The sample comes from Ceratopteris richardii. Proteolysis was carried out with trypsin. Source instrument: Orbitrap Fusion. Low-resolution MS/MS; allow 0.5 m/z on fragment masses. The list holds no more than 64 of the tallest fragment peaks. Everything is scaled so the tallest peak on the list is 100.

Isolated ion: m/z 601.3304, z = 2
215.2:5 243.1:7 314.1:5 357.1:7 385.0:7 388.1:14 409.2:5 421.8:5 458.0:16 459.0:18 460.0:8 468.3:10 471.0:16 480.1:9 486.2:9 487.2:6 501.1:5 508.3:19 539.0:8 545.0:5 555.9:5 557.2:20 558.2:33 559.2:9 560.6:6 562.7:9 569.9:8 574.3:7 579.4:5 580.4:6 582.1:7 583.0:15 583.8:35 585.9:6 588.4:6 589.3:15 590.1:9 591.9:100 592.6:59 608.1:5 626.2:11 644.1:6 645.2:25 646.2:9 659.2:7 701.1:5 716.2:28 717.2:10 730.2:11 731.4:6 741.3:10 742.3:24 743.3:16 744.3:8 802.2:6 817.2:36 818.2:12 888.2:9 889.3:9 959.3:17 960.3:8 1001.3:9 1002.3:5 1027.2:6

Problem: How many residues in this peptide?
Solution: It has 12 residues.

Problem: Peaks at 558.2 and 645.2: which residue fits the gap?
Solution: Gap 87.0: serine (S), residue mass 87.0.

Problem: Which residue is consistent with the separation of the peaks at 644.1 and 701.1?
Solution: Gap: 57.0 | Match: glycine (G) | Residue mass: 57.0

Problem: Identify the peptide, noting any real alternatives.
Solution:
1. LEAATASGINVR: confident, 99%

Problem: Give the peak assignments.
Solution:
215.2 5 ?
243.1 7 b2
314.1 5 b3
357.1 7 a4
385.0 7 b4
388.1 14 y3
409.2 5 y8^2
421.8 5 ?
458.0 16 ?
459.0 18 ?
460.0 8 ?
468.3 10 ?
471.0 16 ?
480.1 9 y10^2
486.2 9 b5
487.2 6 ?
501.1 5 y4
508.3 19 ?
539.0 8 b6-18
545.0 5 ?
555.9 5 ?
557.2 20 b6
558.2 33 y5
559.2 9 y5 13C
560.6 6 ?
562.7 9 ?
569.9 8 ?
574.3 7 ?
579.4 5 ?
580.4 6 ?
582.1 7 ?
583.0 15 ?
583.8 35 ?
585.9 6 ?
588.4 6 ?
589.3 15 ?
590.1 9 ?
591.9 100 p-18^2
592.6 59 ?
608.1 5 ?
626.2 11 b7-18
644.1 6 b7
645.2 25 y6
646.2 9 y6 13C
659.2 7 ?
701.1 5 b8
716.2 28 y7
717.2 10 y7 13C
730.2 11 ?
731.4 6 ?
741.3 10 ?
742.3 24 ?
743.3 16 ?
744.3 8 ?
802.2 6 ?
817.2 36 y8
818.2 12 y8 13C
888.2 9 y9
889.3 9 ?
959.3 17 y10
960.3 8 y10 13C
1001.3 9 ?
1002.3 5 ?
1027.2 6 ?